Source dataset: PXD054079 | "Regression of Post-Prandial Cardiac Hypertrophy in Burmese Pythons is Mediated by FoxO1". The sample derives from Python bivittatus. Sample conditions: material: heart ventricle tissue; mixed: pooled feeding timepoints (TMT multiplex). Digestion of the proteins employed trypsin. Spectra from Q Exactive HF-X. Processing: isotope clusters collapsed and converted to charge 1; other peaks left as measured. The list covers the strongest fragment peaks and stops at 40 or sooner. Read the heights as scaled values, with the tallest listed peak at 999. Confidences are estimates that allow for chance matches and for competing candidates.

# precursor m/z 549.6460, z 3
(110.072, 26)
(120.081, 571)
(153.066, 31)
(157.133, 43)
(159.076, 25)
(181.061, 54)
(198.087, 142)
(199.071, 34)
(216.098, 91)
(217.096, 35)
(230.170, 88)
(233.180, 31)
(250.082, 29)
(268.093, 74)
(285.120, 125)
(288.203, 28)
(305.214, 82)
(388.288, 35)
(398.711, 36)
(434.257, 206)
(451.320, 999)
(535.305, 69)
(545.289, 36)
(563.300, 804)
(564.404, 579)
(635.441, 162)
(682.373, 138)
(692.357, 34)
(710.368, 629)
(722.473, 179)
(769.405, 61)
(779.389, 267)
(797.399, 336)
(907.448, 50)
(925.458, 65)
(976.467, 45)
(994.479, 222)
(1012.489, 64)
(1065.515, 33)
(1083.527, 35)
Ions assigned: y1 451.320, y2 564.404, y3 635.441, y4 722.473, b1 434.257, b2 563.300, b3 710.368, b4 797.399, b5 925.458, b6 1012.489, b7 1083.527, b2-H2O 545.289, b3-H2O 692.357, b4-H2O 779.389, b5-H2O 907.448, b6-H2O 994.479, b7-H2O 1065.515, a2 535.305, a3 682.373, a4 769.405, internal SA 159.076, internal SQ-H2O 198.087, internal SQ 216.098, imm F 120.081, intact tag 305.214
Proposed peptides:
- (+304.21)-EEFSQSAIK(+304.21): 99%
Modifications: a TMTpro tag on the N-terminus and a TMTpro tag on K9
Elemental formula: C61[13C]14H121N13[15N]4O23
Calculated monoisotopic mass: 1645.9172 Da
Matched intensity: 89%
Backbone bonds with an ion: 8 of 8
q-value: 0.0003
Species: Python bivittatus
Observed mass: 1645.916 Da
Order taken from the database: none